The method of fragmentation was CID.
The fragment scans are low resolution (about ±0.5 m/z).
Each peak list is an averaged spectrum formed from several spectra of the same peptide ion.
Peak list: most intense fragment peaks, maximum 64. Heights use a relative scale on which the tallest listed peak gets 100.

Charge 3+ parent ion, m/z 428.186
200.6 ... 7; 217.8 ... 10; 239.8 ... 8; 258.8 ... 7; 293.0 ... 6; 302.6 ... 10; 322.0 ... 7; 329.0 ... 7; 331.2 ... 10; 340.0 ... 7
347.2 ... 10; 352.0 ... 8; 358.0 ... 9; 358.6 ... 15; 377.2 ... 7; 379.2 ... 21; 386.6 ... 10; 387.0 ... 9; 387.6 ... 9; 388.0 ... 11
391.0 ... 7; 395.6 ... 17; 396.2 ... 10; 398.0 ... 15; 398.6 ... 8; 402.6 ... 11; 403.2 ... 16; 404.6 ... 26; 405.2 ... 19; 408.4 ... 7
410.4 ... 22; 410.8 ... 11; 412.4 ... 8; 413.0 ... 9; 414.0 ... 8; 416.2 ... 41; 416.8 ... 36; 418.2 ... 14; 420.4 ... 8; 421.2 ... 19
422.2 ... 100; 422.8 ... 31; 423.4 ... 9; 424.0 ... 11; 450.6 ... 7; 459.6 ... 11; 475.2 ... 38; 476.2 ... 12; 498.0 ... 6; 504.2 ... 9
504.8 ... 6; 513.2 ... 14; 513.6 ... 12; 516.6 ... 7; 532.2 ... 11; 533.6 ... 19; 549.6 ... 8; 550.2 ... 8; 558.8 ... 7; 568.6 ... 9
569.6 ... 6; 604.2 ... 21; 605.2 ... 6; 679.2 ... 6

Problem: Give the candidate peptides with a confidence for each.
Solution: EQYEEEQEAK (firm, 99%)

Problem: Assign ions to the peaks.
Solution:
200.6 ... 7 unassigned; 217.8 ... 10 unassigned; 239.8 ... 8 unassigned; 258.8 ... 7 unassigned; 293.0 ... 6 unassigned; 302.6 ... 10 y5++; 322.0 ... 7 unassigned; 329.0 ... 7 unassigned; 331.2 ... 10 unassigned; 340.0 ... 7 unassigned
347.2 ... 10 y3+; 352.0 ... 8 unassigned; 358.0 ... 9 unassigned; 358.6 ... 15 unassigned; 377.2 ... 7 unassigned; 379.2 ... 21 unassigned; 386.6 ... 10 unassigned; 387.0 ... 9 unassigned; 387.6 ... 9 unassigned; 388.0 ... 11 unassigned
391.0 ... 7 unassigned; 395.6 ... 17 unassigned; 396.2 ... 10 unassigned; 398.0 ... 15 unassigned; 398.6 ... 8 unassigned; 402.6 ... 11 unassigned; 403.2 ... 16 unassigned; 404.6 ... 26 b6++; 405.2 ... 19 unassigned; 408.4 ... 7 unassigned
410.4 ... 22 unassigned; 410.8 ... 11 unassigned; 412.4 ... 8 unassigned; 413.0 ... 9 unassigned; 414.0 ... 8 unassigned; 416.2 ... 41 unassigned; 416.8 ... 36 unassigned; 418.2 ... 14 unassigned; 420.4 ... 8 unassigned; 421.2 ... 19 b3+
422.2 ... 100 prec-H2O+++; 422.8 ... 31 unassigned; 423.4 ... 9 unassigned; 424.0 ... 11 unassigned; 450.6 ... 7 unassigned; 459.6 ... 11 unassigned; 475.2 ... 38 y4+; 476.2 ... 12 y4+ 13C; 498.0 ... 6 unassigned; 504.2 ... 9 unassigned
504.8 ... 6 unassigned; 513.2 ... 14 y8++; 513.6 ... 12 unassigned; 516.6 ... 7 unassigned; 532.2 ... 11 b4-H2O+; 533.6 ... 19 unassigned; 549.6 ... 8 unassigned; 550.2 ... 8 b4+; 558.8 ... 7 unassigned; 568.6 ... 9 unassigned
569.6 ... 6 unassigned; 604.2 ... 21 y5+; 605.2 ... 6 y5+ 13C; 679.2 ... 6 b5+

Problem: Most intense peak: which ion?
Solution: m/z 422.2 is identified as prec-H2O+++, representing the whole peptide after loss of water.